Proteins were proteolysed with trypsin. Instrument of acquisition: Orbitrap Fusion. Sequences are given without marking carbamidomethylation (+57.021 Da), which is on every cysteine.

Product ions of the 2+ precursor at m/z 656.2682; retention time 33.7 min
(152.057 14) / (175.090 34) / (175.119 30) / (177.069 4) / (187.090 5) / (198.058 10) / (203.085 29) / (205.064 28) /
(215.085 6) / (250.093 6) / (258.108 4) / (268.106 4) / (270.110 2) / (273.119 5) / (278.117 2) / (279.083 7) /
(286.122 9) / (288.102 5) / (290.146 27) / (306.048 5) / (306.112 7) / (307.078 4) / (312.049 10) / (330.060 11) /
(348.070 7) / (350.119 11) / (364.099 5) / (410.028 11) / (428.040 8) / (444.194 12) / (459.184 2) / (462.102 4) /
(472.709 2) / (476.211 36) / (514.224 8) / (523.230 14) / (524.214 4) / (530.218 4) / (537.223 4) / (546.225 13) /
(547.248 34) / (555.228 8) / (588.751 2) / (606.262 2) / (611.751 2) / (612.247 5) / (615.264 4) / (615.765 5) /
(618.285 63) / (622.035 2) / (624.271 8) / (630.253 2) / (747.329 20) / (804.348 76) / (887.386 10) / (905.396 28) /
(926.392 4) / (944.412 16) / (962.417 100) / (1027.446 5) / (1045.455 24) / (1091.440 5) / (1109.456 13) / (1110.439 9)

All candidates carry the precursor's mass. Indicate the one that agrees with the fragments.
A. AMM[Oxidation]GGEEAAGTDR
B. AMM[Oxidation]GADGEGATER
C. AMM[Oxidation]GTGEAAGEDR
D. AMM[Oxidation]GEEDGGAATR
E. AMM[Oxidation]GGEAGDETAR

Candidate C: AMM[Oxidation]GTGEAAGEDR. Number of matched b and y ions: 8 for A, 7 for B, 13 for C, 7 for D and 7 for E.

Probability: 99%
Ion assignments:
- y1, 175.12
- y2, 290.15
- y4, 476.21
- y5, 547.25
- y6, 618.29
- y7, 747.33
- y8, 804.35
- y9, 905.40
- y10, 962.42
- y11, 1109.46
- y11^2+, 555.23
- b2, 203.09
- b3, 350.12
- y2-NH3, 273.12
- y4-NH3, 459.18
- y5-NH3, 530.22
- y9-H2O, 887.39
- y9-H2O^2+, 444.19
- y10-H2O, 944.41
- y10-H2O^2+, 472.71
- y11-CH4SO, 1045.46
- y11-H2O, 1091.44
- y11-CH4SO^2+, 523.23
- y11-H2O^2+, 546.23
- y12-H2O^2+, 611.75
- b3-CH4SO, 286.12
- b7-CH4SO, 630.25
- a2, 175.09
- parent-CH4SO^2+, 624.27
- int(M[Oxidation]G-CO), 177.07
- int(M[Oxidation]G), 205.06
- int(GEA), 258.11
- int(MM[Oxidation]), 279.08
- int(M[Oxidation]GT-H2O), 288.10
- int(M[Oxidation]GT), 306.11